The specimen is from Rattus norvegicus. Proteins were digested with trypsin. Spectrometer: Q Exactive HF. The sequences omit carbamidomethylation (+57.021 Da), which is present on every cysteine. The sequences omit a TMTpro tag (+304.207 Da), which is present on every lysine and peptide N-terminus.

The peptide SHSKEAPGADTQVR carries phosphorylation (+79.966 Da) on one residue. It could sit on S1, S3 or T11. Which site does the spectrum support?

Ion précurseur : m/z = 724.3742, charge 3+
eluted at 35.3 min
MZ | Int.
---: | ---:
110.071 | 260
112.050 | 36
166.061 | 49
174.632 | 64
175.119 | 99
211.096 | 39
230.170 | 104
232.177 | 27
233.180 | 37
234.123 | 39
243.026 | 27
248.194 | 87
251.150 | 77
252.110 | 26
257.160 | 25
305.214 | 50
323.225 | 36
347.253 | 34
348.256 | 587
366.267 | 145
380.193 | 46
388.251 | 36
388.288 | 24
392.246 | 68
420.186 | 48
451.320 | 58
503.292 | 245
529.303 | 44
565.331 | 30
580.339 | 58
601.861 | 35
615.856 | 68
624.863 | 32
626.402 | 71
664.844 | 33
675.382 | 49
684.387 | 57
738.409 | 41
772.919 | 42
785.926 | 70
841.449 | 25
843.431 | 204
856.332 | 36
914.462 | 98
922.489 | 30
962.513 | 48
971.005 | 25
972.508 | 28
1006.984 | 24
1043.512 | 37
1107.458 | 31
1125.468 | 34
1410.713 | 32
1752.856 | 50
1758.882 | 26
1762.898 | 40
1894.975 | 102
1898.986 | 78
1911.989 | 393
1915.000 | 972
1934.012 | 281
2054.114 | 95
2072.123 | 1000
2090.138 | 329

The ions b1 at 392.246 and b2 at 529.303 fit S3 and not S1. Modification at S3 explains y4 at 503.292, y8 at 843.431 and y9 at 914.462; modification at T11 does not. S3 is the site: SHS(ph)KEAPGADTQVR.

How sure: 0.99
Identified fragments:
H immonium 110.071
y1 175.119
y2-NH3 257.160
intact tag 305.214
b1 392.246
y4 503.292
b2 529.303
b5-H3PO4^2 580.339
b6-H3PO4^2 615.856
b6^2 664.844
y11^2 738.409
y12-H3PO4^2 772.919
b10-H3PO4^2 785.926
y13-H3PO4^2 841.449
y8 843.431
y9 914.462
y10 1043.512
b11-NH3 1752.856